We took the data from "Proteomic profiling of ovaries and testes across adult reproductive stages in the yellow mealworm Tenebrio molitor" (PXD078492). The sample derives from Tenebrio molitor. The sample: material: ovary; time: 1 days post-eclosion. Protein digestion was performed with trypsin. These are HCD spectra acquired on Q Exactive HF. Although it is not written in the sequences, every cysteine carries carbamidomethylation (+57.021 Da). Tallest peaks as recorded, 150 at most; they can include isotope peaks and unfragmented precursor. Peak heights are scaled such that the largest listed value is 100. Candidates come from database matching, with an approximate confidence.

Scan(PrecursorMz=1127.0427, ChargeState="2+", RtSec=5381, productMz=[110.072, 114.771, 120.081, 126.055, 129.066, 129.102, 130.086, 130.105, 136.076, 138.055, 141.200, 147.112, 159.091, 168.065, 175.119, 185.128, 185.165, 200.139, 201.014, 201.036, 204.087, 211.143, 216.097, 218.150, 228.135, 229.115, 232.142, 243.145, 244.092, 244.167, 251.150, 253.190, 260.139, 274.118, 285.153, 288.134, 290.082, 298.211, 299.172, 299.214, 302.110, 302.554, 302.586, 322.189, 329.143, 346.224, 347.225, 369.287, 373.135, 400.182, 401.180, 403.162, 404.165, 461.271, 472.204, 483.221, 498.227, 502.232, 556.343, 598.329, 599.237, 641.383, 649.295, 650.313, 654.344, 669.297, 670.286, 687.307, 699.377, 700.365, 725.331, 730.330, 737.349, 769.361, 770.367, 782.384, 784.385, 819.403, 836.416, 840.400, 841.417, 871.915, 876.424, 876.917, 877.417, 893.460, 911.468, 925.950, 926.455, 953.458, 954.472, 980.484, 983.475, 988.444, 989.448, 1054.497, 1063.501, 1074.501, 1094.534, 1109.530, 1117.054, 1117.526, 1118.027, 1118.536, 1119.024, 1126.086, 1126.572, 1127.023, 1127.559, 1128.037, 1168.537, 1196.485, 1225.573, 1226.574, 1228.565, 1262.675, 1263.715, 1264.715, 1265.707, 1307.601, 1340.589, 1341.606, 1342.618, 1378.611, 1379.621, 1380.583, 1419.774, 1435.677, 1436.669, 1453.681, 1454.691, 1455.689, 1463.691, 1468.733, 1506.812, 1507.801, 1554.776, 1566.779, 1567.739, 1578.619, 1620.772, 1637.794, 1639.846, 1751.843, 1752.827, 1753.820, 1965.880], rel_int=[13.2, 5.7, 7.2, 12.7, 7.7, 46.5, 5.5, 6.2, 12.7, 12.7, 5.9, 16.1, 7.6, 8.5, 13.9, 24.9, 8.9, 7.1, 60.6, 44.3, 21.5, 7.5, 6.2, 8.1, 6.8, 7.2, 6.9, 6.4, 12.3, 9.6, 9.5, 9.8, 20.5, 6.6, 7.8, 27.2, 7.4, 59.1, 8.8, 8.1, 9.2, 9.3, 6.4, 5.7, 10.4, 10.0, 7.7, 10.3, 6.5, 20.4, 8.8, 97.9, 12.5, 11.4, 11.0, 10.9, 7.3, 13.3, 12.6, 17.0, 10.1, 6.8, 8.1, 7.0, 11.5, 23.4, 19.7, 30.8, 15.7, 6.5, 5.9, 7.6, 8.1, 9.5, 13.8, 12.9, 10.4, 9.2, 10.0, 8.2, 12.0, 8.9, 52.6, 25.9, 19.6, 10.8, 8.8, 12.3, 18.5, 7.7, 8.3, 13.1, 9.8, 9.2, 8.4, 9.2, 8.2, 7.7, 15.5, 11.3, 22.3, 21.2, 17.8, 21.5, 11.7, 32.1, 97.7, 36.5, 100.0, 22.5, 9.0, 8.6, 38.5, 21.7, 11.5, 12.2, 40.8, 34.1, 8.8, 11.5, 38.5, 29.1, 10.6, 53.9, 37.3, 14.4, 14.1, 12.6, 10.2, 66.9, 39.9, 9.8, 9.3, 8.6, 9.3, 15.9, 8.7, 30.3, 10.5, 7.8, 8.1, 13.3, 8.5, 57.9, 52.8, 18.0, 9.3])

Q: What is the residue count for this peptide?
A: Length: 20 residues.

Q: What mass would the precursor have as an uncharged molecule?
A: Evaluating 2 × (m/z − 1.00728) gives 2252.071 Da.

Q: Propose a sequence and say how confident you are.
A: TWDVNAILDMNSGHTHNTVK, 99%

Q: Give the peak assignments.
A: 110.072 immonium H | 129.102 y1-H2O | 130.086 y1-NH3 | 130.105 y1-H2O 13C | 147.112 y1 | 159.091 immonium W | 185.128 AI internal | 216.097 NT internal | 260.139 a2 | 285.153 VNA internal | 288.134 b2 | 298.211 AIL internal | 299.172 NAI internal | 299.214 AIL internal 13C | 329.143 DVN internal | 400.182 DVNA internal | 401.180 WDV internal | 403.162 b3 | 404.165 b3 13C | 461.271 y4 | 502.232 b4 | 598.329 y5 | 599.237 b5-NH3 | 669.297 b6-H2O | 670.286 b6-NH3 | 687.307 b6 | 699.377 y6 | 782.384 b7-H2O | 819.403 y15²⁺ | 876.424 y16²⁺ | 893.460 y8 | 925.950 y17²⁺ | 926.455 y17²⁺ 13C | 980.484 y9 | 983.475 y18²⁺ | 1094.534 y10 | 1225.573 y11 | 1226.574 y11 13C | 1340.589 y12 | 1435.677 y13-H2O | 1436.669 y13-H2O 13C | 1453.681 y13 | 1454.691 y13 13C | 1455.689 y13 13C2 | 1566.779 y14 | 1620.772 y15-NH3 | 1637.794 y15 | 1751.843 y16

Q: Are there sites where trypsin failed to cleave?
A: No site was missed.

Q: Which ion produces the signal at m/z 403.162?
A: m/z 403.162 is due to b3, that is, the first 3 residues (TWD), charge 1+.

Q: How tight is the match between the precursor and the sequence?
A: With a calculated m/z of 1127.0395, the error comes to +2.9 ppm.

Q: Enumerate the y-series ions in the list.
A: y1, y4, y5, y6, y8, y9, y10, y11, y12, y13, y14, y15, y16, y17 and y18.